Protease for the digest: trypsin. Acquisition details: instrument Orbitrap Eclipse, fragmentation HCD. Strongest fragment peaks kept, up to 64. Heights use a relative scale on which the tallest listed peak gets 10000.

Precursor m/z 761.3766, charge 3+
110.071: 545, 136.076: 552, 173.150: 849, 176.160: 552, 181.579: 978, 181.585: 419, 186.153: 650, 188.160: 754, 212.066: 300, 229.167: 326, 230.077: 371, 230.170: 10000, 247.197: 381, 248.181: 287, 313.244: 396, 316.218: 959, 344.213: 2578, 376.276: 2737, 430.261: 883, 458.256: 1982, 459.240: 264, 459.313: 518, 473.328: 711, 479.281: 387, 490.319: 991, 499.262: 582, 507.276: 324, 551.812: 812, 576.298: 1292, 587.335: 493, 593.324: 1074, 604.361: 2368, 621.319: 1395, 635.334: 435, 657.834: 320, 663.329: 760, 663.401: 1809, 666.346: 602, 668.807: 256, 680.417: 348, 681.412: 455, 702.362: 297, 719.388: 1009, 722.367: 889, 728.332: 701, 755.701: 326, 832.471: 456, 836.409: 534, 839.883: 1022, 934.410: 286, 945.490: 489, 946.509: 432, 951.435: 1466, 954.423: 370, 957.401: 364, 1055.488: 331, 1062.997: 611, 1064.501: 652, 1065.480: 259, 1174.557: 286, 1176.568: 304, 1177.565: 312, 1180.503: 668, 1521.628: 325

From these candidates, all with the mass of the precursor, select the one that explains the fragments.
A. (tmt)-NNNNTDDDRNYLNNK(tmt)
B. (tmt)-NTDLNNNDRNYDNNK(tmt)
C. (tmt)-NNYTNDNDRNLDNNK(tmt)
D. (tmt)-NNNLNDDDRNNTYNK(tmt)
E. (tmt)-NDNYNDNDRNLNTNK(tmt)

(C)
b and y ions matched in the spectrum: 6 for A, 6 for B, 18 for C, 4 for D and 4 for E.

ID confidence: 99%
Matched peaks:
136.076 → immonium Y
230.077 → int. ND
230.170 → cleaved tag
316.218 → a1
344.213 → b1
376.276 → y1
430.261 → a2
458.256 → b2
490.319 → y2
499.262 → int. DRNL
551.812 → y7++
587.335 → y3-NH3
593.324 → a3
604.361 → y3
621.319 → b3
657.834 → y9-NH3++
666.346 → y9++
668.807 → b9++
702.362 → y4-NH3
719.388 → y4
722.367 → b4
755.701 → prec-NH3+++
832.471 → y5
836.409 → b5
839.883 → b12++
934.410 → b6-NH3
946.509 → y6
951.435 → b6
1065.480 → b7
1180.503 → b8